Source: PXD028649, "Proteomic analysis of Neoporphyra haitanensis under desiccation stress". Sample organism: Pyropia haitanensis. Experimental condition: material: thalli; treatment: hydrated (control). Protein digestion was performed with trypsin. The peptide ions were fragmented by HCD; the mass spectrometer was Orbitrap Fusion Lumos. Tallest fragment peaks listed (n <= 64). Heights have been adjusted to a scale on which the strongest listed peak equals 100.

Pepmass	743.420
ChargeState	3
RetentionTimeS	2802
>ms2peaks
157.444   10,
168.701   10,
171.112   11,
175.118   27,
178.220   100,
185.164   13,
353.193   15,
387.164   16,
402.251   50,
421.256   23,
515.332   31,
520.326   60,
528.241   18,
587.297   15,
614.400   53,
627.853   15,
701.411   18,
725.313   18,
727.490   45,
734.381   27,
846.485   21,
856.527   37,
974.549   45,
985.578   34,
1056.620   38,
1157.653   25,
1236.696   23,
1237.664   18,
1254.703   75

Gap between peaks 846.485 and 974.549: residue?
The gap is 128.064, which matches glutamine (Q), residue mass 128.059.

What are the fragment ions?
  171.11 b2
  175.12 y1
  402.25 y4
  421.26 b4
  515.33 y5
  520.33 b5
  614.40 y6
  627.85 y12^2
  727.49 y7
  846.49 b8
  856.53 y8
  974.55 b9
  985.58 y9
  1056.62 y10
  1157.65 y11
  1236.70 y12-18
  1237.66 y12-17
  1254.70 y12

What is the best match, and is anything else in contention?
VALHVPTQQPTAEEIVIGAVR
Reliability: secure